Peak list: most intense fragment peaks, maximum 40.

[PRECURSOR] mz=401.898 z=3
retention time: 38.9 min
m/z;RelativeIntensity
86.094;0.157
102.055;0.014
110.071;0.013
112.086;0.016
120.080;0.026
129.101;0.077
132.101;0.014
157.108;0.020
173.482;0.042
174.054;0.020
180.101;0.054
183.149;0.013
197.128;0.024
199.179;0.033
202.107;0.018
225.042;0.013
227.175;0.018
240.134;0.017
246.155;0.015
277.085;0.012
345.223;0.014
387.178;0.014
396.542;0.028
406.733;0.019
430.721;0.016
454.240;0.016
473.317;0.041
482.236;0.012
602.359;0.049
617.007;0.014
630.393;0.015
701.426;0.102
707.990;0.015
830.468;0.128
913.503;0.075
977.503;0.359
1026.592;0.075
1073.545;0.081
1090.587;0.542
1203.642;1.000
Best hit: ILM[Oxidation]EVEKVRA
How sure: 0.99
Mods: oxidation on M3; Chemical formula: C52H94N14O16S; Backbone bonds with an ion: 8 of 9; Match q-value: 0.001; Source protein: Putative RNA-binding protein Luc7-like 1 (LUC7L, Q9NQ29); Protein positions: 155-164; Measured neutral mass: 1202.672 Da
Peak assignments: 246.155 [y2]; 345.223 [y3]; 473.317 [y4]; 602.359 [y5]; 701.426 [y6]; 830.468 [y7]; 977.503 [y8]; 1090.587 [y9]; 227.175 [b2]; 406.733 [y7-H2O^2]; 913.503 [y8-CH4SO]; 1026.592 [y9-CH4SO]; 199.179 [a2]; 277.085 [int(M[Oxidation]E)]; 86.094 [imm. L/I]; 102.055 [imm. E]; 112.086 [imm. R-NH3]

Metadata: The analysed material came from Homo sapiens. Conditions of this sample: run type: fraction series; strain: SK-N-MC expressing HLA-A*02:01; material: cells; health: Ewing sarcoma; treatment: untreated; extract: HLA class I peptides (bb7.2 immunoprecipitation); fraction: 9. Keep in mind that nobody digested this sample with a protease before measuring it. The instrument was Orbitrap Fusion.